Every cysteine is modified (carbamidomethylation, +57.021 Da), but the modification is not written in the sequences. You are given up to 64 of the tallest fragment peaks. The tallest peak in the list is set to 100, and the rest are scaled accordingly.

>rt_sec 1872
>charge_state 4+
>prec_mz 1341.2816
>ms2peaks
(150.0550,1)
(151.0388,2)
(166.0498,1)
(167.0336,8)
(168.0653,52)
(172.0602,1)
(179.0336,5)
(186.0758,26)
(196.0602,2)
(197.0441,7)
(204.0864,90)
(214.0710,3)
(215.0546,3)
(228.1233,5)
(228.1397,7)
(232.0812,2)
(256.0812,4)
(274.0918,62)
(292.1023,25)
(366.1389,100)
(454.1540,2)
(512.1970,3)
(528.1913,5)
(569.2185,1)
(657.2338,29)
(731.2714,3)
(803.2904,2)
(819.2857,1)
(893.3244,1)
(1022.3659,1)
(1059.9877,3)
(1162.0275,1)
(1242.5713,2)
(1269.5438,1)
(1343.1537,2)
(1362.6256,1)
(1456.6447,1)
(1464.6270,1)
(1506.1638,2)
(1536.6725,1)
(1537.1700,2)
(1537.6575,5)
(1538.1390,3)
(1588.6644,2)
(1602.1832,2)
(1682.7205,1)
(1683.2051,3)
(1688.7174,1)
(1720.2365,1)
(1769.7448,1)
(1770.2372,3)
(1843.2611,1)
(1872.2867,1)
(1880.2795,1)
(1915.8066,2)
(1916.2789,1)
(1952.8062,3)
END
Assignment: none found
Observed mass: 5361.097 Da

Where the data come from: Sample details: material: serum. Proteolysis was carried out with trypsin. Frag. method: HCD.